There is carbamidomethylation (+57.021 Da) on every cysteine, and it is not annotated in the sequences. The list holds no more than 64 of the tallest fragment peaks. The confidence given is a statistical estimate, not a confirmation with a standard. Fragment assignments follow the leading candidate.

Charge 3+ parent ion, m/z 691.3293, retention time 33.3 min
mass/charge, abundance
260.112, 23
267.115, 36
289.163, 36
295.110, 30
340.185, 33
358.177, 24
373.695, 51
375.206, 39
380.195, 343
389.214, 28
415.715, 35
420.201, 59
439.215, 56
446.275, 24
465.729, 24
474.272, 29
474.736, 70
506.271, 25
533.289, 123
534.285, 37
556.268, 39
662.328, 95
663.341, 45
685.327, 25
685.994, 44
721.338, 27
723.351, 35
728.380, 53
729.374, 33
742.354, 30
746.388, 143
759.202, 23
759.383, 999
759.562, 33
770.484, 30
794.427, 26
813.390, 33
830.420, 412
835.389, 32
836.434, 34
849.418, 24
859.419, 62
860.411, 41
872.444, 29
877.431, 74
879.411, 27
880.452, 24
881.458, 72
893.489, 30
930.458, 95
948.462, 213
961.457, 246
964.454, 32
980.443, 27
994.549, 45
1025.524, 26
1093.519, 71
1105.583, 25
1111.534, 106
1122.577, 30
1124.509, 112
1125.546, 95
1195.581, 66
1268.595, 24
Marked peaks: y2 +NR = 289.163, y3 +M = 420.201, y4 +L = 533.289, y5 +E = 662.328, y6 +P = 759.383, y6^2 = 380.195, y7 +A = 830.420, y7^2 = 415.715, y8 +M = 961.457, y9 +Y = 1124.509, y10 +A = 1195.581, b3 +QVF = 375.206, b4 +V = 474.272, b8 = 746.388, b9 +M = 877.431, b10 +A = 948.462, b11 +Y = 1111.534, y6-NH3 = 742.354, y7-NH3 = 813.390, b3-NH3 = 358.177, b8-H2O = 728.380, b9-H2O = 859.419, b9-NH3 = 860.411, b10-H2O = 930.458, b11-H2O = 1093.519, a4 = 446.275, precursor-H2O^3 = 685.327, internal YM-CO = 267.115, internal YM = 295.110, internal PEL = 340.185
Candidate sequences:
1) QVFVGTGGMAYMAPELMNR: very high
PTMs: none | Formula: C90H142N24O26S3 | Monoisotopic mass: 2070.9689 Da | Explained intensity: 75% | From protein: Serine-threonine protein kinase (MXAN_1088, Q1DDC5) | Position in protein: 403-421 | Protein's organism: Myxococcus xanthus | Neutral mass: 2070.966 Da

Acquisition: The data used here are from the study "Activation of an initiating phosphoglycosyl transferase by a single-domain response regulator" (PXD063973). organism=Myxococcus xanthus DK 1622. Experimental condition: strain: DK1622 background; material: cells. Proteolysis was carried out with trypsin. Acquired on Orbitrap Exploris 480 with HCD.